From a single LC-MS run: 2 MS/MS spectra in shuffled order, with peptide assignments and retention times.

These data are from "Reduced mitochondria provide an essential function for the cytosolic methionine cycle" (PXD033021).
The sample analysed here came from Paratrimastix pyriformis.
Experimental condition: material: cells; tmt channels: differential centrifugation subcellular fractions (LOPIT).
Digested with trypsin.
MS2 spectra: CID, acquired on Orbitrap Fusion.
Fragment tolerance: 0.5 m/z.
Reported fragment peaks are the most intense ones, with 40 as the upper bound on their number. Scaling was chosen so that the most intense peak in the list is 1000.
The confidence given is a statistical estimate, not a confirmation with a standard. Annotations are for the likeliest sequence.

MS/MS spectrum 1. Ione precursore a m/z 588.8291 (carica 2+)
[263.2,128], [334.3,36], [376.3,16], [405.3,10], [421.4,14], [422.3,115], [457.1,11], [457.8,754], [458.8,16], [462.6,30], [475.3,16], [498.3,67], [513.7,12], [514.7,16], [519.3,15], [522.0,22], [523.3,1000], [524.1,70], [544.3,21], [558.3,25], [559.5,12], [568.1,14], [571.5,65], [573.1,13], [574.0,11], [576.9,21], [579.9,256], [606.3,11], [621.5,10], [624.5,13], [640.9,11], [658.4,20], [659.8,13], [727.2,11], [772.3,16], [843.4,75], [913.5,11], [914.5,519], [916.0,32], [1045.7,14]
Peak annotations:
  263.2 y2 +ML
  334.3 y3 +A
  571.5 b3 +[TMT6plex]-DIL
  658.4 b4 +S
  843.4 b6 +NA
  914.5 b7 +A
  579.9 parent-H2O++
Sequence: [TMT6plex]-DILSNAAML
Match confidence: very high
Could also be: none in contention
Eluted at 139.4 min

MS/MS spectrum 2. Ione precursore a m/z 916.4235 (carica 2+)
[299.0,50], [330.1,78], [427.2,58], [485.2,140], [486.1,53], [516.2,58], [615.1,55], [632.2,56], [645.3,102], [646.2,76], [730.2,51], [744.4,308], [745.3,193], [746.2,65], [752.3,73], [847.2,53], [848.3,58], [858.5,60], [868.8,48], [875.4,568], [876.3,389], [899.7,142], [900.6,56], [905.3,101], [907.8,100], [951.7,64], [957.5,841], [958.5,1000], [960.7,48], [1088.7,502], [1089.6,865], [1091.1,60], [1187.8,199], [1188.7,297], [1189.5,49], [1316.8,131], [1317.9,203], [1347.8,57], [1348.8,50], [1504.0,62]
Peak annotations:
  485.2 y3 +FYR
  632.2 y4 +F
  957.5 y7 +PDL
  1088.7 y8 +M
  1187.8 y9 +V
  1316.8 y10 +E
  330.1 b3 +AEE
  516.2 b4 +W
  645.3 b5 +E
  744.4 b6 +V
  875.4 b7 +M
  1347.8 b11
  858.5 b7-NH3
  486.1 y3 M+1
  876.3 b7 M+1
  1348.8 b11 M+1
Sequence: AEEWEVMPDLFFYR
Match confidence: very high
Could also be: none in contention
Eluted at 156.9 min